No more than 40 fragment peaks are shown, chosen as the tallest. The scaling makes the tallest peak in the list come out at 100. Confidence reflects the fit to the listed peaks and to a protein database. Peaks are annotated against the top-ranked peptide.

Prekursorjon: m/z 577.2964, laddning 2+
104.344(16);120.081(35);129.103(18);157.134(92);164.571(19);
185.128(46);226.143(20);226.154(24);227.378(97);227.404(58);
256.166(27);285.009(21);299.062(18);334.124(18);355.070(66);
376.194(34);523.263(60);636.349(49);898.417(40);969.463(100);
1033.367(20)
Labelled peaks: 376.19 y4 | 523.26 y5 +F | 636.35 y6 +L | 898.42 y8 +C[+45.9877]L | 969.46 y9 +A | 185.13 b2 +AI | 256.17 b3 +A | 157.13 a2 | 334.12 int. IAC[+45.9877] | 120.08 Imm-F
Peptide candidates: {"AIAC[+45.9877]LLFGGSR": "very strong, 99%"}
Molecular formula: C50H84N14O13S2; Monoisotopic mass: 1152.5784 Da; Precursor error: -0.1 ppm; Backbone bonds with an ion: 5 of 10; Protein match: DNA replication licensing factor MCM5 (MCM5, P33992); Protein positions: 352-362; Protein's organism: Homo sapiens; Measured neutral mass: 1152.578 Da

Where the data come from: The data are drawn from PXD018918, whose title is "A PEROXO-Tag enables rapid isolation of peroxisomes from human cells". Species of origin: Homo sapiens. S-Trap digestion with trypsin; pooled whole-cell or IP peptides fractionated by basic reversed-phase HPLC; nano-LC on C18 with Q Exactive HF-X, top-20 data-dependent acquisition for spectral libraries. Sample conditions: strain: HEK293T; material: whole-cell lysate; extract: none (whole-cell digest); pool: Control-PEROXO and HA-PEROXO cells combined, high pH fractionated. Protein cleavage by trypsin. Acquisition was done on Q Exactive HF-X.